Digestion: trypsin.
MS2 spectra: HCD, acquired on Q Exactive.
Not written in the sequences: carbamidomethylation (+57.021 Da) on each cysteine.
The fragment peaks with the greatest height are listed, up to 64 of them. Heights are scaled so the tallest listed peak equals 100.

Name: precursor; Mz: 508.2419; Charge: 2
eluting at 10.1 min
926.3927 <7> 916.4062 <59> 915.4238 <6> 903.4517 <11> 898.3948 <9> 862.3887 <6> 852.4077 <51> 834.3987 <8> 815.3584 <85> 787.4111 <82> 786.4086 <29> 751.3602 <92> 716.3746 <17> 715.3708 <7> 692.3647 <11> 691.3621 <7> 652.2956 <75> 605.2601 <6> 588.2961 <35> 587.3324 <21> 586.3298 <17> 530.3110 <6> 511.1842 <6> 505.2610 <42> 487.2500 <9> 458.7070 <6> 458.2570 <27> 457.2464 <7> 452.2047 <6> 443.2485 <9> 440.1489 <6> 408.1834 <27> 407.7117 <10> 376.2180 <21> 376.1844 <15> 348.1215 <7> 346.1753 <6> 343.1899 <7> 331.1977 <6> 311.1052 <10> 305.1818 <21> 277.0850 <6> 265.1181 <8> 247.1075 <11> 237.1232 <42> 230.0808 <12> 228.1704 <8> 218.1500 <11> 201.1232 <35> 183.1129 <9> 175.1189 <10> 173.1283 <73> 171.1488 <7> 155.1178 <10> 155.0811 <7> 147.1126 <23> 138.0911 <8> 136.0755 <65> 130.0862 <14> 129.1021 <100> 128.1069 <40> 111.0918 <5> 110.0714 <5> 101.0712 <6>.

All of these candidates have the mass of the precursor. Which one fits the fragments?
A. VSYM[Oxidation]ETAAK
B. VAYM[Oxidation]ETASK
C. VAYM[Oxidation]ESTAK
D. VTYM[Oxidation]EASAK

Answer: D (VTYM[Oxidation]EASAK). b and y ions matched: 4 for A, 4 for B, 4 for C and 11 for D.

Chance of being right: 0.99
Identified fragments:
  147.1126 y1
  218.1500 y2
  305.1818 y3
  376.2180 y4
  505.2610 y5
  652.2956 y6
  815.3584 y7
  408.1834 y7^2
  916.4062 y8
  458.7070 y8^2
  201.1232 b2
  129.1021 y1-H2O
  130.0862 y1-NH3
  487.2500 y5-H2O
  588.2961 y6-CH4SO
  751.3602 y7-CH4SO
  376.1844 y7-CH4SO^2
  852.4077 y8-CH4SO
  898.3948 y8-H2O
  183.1129 b2-H2O
  346.1753 b3-H2O
  173.1283 a2
  237.1232 int. TY-CO
  247.1075 int. TY-H2O
  265.1181 int. TY
  277.0850 int. M[Oxidation]E
  311.1052 int. YM[Oxidation]
  348.1215 int. M[Oxidation]EA
  440.1489 int. YM[Oxidation]E
  511.1842 int. YM[Oxidation]EA
  136.0755 imm(Y)